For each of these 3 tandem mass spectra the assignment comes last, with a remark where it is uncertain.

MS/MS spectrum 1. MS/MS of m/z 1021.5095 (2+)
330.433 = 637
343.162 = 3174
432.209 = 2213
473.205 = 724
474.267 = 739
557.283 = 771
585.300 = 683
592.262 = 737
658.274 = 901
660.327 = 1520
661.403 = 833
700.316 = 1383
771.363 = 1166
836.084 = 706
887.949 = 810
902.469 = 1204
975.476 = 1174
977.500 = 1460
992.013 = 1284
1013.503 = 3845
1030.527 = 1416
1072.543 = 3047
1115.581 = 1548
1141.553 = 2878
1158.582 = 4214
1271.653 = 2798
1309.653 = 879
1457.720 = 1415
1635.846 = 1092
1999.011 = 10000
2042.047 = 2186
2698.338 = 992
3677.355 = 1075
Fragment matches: {"343.162": "b3", "474.267": "y4", "585.300": "b5", "700.316": "b6", "771.363": "b7", "902.469": "y7", "1013.503": "y8-NH3", "1030.527": "y8", "1141.553": "y9-NH3", "1158.582": "y9", "1271.653": "y10", "1457.720": "y12"}
Peptide: LNDLEDALQQAK(succ)EDLAR
Chance of being right: 90%
Alternative assignments: none
Elemental formula: C85H140N24O34
Share of listed intensity explained: 42%

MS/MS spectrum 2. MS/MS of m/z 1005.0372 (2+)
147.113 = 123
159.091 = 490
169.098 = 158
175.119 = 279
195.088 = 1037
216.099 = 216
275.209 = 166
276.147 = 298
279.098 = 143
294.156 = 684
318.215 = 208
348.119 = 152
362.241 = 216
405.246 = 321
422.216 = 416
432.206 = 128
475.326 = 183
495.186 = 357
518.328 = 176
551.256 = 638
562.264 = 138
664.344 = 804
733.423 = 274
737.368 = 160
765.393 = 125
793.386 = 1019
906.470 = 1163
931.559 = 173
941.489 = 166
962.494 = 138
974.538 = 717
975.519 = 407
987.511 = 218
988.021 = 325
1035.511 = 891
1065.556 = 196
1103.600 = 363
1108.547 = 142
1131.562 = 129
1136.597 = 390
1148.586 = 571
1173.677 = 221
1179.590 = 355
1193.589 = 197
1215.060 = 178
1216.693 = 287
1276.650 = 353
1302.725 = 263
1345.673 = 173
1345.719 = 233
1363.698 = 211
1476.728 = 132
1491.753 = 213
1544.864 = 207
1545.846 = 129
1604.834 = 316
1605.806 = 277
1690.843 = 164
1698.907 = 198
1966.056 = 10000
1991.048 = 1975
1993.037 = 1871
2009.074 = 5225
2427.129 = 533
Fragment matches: {"147.113": "y1", "195.088": "b2", "276.147": "b3-H2O", "294.156": "b3", "318.215": "y2", "405.246": "y3", "422.216": "b4", "518.328": "y4", "551.256": "b5", "664.344": "b6", "733.423": "y6", "737.368": "b13-H2O++", "765.393": "a7", "793.386": "b7", "906.470": "b8", "1035.511": "b9", "1103.600": "y9", "1131.562": "b10-NH3", "1148.586": "b10", "1216.693": "y10", "1276.650": "b11", "1345.673": "b12-H2O", "1345.719": "y11", "1363.698": "b12", "1491.753": "b13", "1604.834": "b14", "1698.907": "y14-NH3", "2009.074": "p"}
Peptide: HGVQELEIELQSQLSK(carb)K
Chance of being right: 90%
Alternative assignments: none
Elemental formula: C86H145N25O30
Share of listed intensity explained: 43%

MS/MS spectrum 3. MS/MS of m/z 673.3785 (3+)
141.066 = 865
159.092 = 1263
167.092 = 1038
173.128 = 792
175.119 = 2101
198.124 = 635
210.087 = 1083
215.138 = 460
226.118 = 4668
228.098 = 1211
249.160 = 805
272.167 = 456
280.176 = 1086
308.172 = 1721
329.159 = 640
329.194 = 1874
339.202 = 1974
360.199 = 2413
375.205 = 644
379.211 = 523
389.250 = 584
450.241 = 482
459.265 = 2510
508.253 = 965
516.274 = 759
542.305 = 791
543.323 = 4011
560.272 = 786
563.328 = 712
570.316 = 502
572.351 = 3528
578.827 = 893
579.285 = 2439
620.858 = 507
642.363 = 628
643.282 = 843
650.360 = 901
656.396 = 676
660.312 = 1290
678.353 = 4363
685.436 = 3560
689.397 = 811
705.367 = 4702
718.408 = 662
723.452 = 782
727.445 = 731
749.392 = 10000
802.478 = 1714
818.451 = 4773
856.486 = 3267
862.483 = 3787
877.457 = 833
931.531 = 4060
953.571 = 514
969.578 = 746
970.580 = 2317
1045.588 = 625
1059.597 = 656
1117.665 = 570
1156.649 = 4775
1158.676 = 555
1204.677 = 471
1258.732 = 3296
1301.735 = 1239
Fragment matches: {"167.092": "a1", "175.119": "y1", "198.124": "int. PQ-CO", "226.118": "int. PQ", "280.176": "a2", "308.172": "b2", "329.194": "y3", "339.202": "int. IPQ", "375.205": "b7++", "379.211": "b3", "508.253": "b4", "542.305": "y5", "570.316": "y10-NH3++", "578.827": "y10++", "579.285": "b5", "650.360": "a6", "678.353": "b6", "705.367": "y6", "749.392": "b7", "818.451": "y7", "862.483": "b8", "931.531": "y8", "1059.597": "y9", "1156.649": "y10"}
Peptide: H(cam)IAEAVAIPQILYNVPGR
Chance of being right: 60%
Alternative assignments: (cam)-HIAEAVAIPQILYNVPGR (15%); none of these (25%)
The peaks do not settle the modification site.

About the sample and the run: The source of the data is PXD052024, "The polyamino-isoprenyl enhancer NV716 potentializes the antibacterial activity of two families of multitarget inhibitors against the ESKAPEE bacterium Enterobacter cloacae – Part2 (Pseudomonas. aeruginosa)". Sample species: Pseudomonas aeruginosa BWHPSA046. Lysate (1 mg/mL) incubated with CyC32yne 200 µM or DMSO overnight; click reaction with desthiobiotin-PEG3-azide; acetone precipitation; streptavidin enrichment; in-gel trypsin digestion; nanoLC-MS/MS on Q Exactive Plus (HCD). The protein sample was treated with trypsin for digestion. The instrument was Q Exactive Plus. Peaks come from MaxQuant's processed lists, in which most multiply charged fragments are given as 1+.